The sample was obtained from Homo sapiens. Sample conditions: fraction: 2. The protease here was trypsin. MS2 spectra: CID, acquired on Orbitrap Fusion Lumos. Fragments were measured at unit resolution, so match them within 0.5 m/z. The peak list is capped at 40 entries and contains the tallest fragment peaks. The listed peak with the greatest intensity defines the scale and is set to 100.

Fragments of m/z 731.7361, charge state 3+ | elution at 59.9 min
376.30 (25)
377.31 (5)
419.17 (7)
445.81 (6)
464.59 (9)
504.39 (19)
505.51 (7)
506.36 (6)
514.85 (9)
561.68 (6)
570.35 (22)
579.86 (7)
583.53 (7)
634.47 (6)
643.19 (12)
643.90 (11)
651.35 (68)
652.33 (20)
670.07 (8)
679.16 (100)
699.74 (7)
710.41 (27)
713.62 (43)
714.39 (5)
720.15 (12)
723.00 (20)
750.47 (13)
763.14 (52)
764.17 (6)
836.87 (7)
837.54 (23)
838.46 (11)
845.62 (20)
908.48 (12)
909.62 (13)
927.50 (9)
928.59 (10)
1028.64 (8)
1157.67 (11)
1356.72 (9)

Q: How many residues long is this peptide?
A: 15 residues in total.

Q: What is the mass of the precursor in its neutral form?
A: 2192.186 Da; that is (m/z − 1.00728) times 3.

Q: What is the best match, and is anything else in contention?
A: (tmt)-TIQQNITEQASVM(ox)QK(tmt) (99%)

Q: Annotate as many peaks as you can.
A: y1 +K(tmt) = 376.30; y2 +Q = 504.39; y3 +M(ox) = 651.35; y4 +V = 750.47; y5 +S = 837.54; y5++ = 419.17; y6 +A = 908.48; y8++ +EQ = 583.53; b6 = 927.50; b7 +T = 1028.64; b7++ = 514.85; b8 +E = 1157.67; b9++ +Q = 643.19; b10 +A = 1356.72; b10++ = 679.16; b13++ +SVM(ox) = 845.62; b8-H2O++ = 570.35; b10-H2O++ = 670.07; b11-H2O++ = 713.62; b12-H2O++ = 763.14; b14++ or b6-H2O = 909.62; y1 13C = 377.31; y2 13C = 505.51; y3 13C = 652.33; y5 13C = 838.46